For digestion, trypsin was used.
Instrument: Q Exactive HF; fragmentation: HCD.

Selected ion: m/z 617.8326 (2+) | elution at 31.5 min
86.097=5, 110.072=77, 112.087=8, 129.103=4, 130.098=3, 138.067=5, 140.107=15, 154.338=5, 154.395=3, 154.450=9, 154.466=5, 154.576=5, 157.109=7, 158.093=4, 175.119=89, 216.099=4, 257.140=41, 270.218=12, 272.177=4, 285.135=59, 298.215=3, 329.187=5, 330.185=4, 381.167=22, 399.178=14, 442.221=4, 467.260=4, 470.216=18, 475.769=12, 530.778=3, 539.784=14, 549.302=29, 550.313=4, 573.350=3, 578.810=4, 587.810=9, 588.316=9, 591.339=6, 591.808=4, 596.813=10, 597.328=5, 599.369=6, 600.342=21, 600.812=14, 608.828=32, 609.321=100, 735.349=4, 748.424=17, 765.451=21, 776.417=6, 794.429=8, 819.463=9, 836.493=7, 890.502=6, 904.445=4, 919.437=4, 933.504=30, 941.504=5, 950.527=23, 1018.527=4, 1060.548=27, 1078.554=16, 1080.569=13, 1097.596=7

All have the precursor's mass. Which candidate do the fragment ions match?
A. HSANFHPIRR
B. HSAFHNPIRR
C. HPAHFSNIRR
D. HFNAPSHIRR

D; HFNAPSHIRR. Totals of matched b and y ions: 6 for A, 6 for B, 6 for C and 13 for D.

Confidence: 99%
Peak annotations:
175.119	y1
765.451	y6
836.493	y7
950.527	y8
475.769	y8^2+
1097.596	y9
549.302	y9^2+
285.135	b2
399.178	b3
470.216	b4
904.445	b8
1060.548	b9
530.778	b9^2+
157.109	y1-H2O
158.093	y1-NH3
748.424	y6-NH3
819.463	y7-NH3
933.504	y8-NH3
467.260	y8-NH3^2+
1080.569	y9-NH3
381.167	b3-H2O
257.140	a2
442.221	a4
608.828	precursor-H2O^2+
609.321	precursor-NH3^2+
591.339	PSHIR internal
86.097	Imm-L/I
110.072	Imm-H
112.087	Imm-R-NH3